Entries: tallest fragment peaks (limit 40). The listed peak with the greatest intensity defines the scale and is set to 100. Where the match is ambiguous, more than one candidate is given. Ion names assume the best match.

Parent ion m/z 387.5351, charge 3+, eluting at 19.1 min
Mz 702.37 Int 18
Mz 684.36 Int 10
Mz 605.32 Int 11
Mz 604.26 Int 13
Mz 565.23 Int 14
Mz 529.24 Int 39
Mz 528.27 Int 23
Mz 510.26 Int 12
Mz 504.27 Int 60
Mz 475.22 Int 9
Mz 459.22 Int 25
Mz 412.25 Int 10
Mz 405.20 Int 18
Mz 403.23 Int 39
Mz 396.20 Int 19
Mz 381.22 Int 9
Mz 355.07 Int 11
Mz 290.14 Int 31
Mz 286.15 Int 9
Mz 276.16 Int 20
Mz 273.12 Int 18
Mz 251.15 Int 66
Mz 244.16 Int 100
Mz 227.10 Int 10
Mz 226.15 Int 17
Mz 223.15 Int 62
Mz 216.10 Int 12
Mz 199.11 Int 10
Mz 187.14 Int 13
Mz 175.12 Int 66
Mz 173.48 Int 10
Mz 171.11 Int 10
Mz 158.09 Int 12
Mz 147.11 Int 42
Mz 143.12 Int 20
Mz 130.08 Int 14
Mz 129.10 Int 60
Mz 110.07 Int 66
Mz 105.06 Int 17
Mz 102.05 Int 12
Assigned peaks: 175.12 -> y1; 290.14 -> y2; 403.23 -> y3; 504.27 -> y4; 605.32 -> y5; 702.37 -> y6; 216.10 -> b2; 459.22 -> b4; 158.09 -> y1-17; 273.12 -> y2-17; 684.36 -> y6-18; 528.27 -> y9-18^2
Proposed sequence: SQKDPTTIDR 99%
Modifications: none | Calculated mass: 1159.5833 Da | Matched intensity: 31% | Bond coverage: 7 of 9 | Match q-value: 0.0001 | Stretches of unproven order: S1-Q2, K3-D4

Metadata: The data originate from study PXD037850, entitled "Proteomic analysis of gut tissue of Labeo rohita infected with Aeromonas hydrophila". Sample from Labeo rohita. Recorded for this sample: material: intestine tissue; treatment: vehicle (PBS injection); time: 48 hours post infection. enzyme=trypsin. Acquisition details: instrument Orbitrap Fusion, fragmentation HCD.